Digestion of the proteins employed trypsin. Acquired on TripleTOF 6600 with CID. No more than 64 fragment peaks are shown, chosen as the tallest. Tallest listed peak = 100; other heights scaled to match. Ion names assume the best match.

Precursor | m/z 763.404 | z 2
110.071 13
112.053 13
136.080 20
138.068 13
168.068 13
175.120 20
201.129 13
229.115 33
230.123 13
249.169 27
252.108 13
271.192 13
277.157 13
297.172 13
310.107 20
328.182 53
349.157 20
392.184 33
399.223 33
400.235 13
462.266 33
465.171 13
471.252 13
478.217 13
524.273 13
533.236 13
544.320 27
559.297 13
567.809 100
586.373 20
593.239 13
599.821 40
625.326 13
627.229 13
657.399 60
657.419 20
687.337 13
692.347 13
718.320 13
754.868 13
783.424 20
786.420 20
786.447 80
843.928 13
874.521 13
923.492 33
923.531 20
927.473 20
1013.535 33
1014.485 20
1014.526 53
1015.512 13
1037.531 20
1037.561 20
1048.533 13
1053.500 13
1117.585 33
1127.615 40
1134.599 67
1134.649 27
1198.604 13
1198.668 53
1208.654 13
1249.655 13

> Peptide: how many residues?
Peptide length = 13 residues.

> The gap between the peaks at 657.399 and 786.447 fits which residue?
Difference 129.048, in line with glutamate (E) (residue mass 129.043).

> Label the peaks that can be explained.
- y1+, 175.12
- y5+, 586.37
- y6+, 657.40
- y7+, 786.45
- y8+, 923.49
- y8++, 462.27
- y9+, 1037.56
- y10+, 1134.60
- y10++, 567.81
- y11+, 1249.66
- y11++, 625.33
- b2+, 277.16
- b3+, 392.18
- b9+, 1053.50
- y10-NH3+, 1117.59
- y10-NH3++, 559.30
- precursor-NH3++, 754.87
- H immonium, 110.07

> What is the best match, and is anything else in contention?
* LYDPNHEALNALR - 99%

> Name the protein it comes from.
glucan endo-1,3-beta-D-glucosidase (LOC115723486, A0AB40EB13), residues 57 to 69; it is shared, with other genes numbering 1.

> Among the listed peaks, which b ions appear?
b2, b3 and b9.

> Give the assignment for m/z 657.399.
Identity of m/z 657.399: y6+ - the last 6 residues (ALNALR), charge 1+.